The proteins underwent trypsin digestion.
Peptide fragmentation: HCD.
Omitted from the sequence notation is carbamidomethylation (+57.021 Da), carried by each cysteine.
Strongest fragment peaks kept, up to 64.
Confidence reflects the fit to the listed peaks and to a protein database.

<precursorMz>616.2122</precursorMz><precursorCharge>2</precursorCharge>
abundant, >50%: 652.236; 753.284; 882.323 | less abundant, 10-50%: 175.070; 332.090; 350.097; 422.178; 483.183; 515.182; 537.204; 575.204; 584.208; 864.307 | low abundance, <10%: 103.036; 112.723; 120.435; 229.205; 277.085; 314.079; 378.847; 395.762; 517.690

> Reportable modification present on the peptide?
Yes, it has oxidation on M3.

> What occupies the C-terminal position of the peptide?
R, that is, arginine.

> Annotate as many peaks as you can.
175.07 (a2), 277.09 (internal-M(+15.99)E), 332.09 (b3-H2O), 350.10 (b3), 422.18 (y3), 483.18 (y8-CH4SO(2+)), 515.18 (y8(2+)), 537.20 (y4), 584.21 (parent-CH4SO(2+)), 652.24 (y5), 753.28 (y6), 864.31 (y7-H2O), 882.32 (y7)

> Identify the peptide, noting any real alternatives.
#1 DSM(+15.99)ETDDCSR - 99%

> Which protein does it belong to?
Nucleoporin NUP188 (NUP188, Q5SRE5), residues 1263 to 1272.

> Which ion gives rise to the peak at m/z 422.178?
m/z 422.178: y3, the last 3 residues (CSR), charge 1+.

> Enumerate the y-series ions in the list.
y3, y4, y5, y6, y7 and y8.